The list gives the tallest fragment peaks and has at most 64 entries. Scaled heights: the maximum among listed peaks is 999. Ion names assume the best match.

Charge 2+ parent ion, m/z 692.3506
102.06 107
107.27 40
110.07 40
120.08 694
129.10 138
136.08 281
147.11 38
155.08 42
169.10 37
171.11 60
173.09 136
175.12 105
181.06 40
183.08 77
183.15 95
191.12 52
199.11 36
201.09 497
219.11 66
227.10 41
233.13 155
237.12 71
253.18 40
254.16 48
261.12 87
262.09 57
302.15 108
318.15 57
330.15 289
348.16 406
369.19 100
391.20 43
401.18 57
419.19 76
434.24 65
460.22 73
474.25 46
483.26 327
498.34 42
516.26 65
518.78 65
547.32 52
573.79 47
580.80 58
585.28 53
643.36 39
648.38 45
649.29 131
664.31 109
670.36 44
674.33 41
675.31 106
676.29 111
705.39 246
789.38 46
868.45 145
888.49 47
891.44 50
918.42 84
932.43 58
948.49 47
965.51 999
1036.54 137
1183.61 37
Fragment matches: a1 at 102.06, imm(F) at 120.08, imm(Y) at 136.08, AP internal at 169.10, a2 at 173.09, y1 at 175.12, b2-H2O at 183.08, AF-CO internal at 191.12, b2 at 201.09, AF internal at 219.11, PY-CO internal at 233.13, PY internal at 261.12, PYG internal at 318.15, b3-H2O at 330.15, b3 at 348.16, a4 at 391.20, b4-H2O at 401.18, b4 at 419.19, y4 at 434.24, y9-H2O 2+ at 474.25, y9 2+ at 483.26, y10 2+ at 518.78, y5 at 547.32, y7 at 705.39, y8 at 868.45, y9-NH3 at 948.49, y9 at 965.51, y10 at 1036.54, y11 at 1183.61
Suggested sequence: EAFAPYGTITSAR
Probability: 99%
Error: +2.6 ppm
Explained intensity: 71%
Backbone bonds with an ion: 8 of 12
Source protein: Polyadenylate-binding protein (PABP, D8LTD5)
Location: 358-370
Organism: Ectocarpus siliculosus
Residues whose order the peaks leave open: E1-A2, G7-T8, T10-A12

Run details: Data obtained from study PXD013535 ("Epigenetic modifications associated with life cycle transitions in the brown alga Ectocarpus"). Sample: Ectocarpus siliculosus. Recorded for this sample: strain: Ec32; material: histones from isolated nuclei; extract: acid-extracted histones, SDS-PAGE gel band, protease digest. The proteins were cleaved with trypsin. Fragmentation: HCD; instrument: Q Exactive HF-X.